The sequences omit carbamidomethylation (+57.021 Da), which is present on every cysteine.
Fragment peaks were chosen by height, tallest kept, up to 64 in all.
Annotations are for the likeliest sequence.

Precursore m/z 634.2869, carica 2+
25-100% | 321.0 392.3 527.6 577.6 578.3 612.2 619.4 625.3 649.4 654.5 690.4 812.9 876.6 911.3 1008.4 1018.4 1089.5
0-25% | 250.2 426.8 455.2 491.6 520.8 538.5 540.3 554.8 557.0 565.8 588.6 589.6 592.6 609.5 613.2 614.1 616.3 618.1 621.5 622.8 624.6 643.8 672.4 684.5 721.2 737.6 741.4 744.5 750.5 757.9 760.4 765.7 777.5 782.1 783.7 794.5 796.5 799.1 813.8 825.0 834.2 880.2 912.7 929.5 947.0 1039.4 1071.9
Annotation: 250.2 y2, 321.0 y3, 392.3 y4, 578.3 y6, 619.4 b6, 625.3 precursor-H2O++, 649.4 y7, 672.4 b7-H2O, 690.4 b7, 777.5 b8, 796.5 y8, 876.6 b9, 911.3 y9, 929.5 b10-H2O, 1008.4 y10, 1018.4 b11, 1089.5 b12
Likeliest peptide: STAPDFASVAAAC
Confidence: near certain
Modified residues: only the fixed ones | Molecular formula: C53H82N14O20S | Theoretical neutral mass: 1266.5551 Da | Precursor error: +3.3 ppm | Intensity explained: 47% | Bonds covered: 10 of 12 | Termini: one end was not made by the enzyme

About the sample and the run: Derived from Oncorhynchus mykiss. The study measures proteome changes in rainbow trout eggs across the oocyte-to-zygote transition using label-free quantification. Eggs from six females were sampled unfertilized and at 50 min, 200 min and 15 h after fertilization. The protein sample was treated with trypsin for digestion. Note that the data were acquired on LTQ Orbitrap Elite with CID fragmentation. The fragment scans are low resolution (about ±0.5 m/z).